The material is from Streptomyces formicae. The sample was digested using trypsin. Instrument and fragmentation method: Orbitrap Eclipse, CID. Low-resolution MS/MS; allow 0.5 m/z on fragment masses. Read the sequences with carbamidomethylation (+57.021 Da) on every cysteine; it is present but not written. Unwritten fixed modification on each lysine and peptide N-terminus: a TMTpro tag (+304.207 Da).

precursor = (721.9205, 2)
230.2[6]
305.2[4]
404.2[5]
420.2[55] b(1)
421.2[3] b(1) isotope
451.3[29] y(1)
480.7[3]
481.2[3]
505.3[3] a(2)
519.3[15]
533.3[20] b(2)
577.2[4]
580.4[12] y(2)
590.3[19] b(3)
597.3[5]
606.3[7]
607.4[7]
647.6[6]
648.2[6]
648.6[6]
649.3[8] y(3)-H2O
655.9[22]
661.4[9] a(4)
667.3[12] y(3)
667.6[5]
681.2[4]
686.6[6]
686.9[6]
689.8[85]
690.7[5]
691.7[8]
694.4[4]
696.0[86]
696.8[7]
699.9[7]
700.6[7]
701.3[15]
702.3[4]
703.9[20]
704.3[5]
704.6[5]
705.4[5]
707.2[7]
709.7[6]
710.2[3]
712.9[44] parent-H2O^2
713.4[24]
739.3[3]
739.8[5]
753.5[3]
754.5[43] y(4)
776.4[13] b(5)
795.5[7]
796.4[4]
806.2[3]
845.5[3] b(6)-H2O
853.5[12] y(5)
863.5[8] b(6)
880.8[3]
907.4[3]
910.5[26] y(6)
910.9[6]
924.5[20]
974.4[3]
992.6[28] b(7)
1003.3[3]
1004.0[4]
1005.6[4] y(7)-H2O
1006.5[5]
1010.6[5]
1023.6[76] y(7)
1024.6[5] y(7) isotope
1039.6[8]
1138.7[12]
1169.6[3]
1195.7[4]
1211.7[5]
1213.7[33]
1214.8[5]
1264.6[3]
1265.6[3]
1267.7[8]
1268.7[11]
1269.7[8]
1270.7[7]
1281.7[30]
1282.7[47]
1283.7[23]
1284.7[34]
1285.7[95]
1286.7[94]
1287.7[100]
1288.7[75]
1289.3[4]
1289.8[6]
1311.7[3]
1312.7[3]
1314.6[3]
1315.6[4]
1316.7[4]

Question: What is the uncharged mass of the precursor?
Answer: With 1.00728 as the proton mass, (m/z − 1.00728) × 2 = 1441.826 Da.

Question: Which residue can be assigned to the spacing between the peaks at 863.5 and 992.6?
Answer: A difference of 129.1 is observed; it matches glutamate (E), residue mass 129.0.

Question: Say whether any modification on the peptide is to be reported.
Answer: No.

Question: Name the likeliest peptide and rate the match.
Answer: DLGVSSEK
Match confidence: firm
Could also be: -

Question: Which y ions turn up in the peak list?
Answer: y1, y2, y3, y4, y5, y6 and y7.

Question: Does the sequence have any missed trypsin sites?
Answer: Missed cleavages: none.

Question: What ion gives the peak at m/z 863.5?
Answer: m/z 863.5: b(6), the first 6 residues (DLGVSS), charge 1+.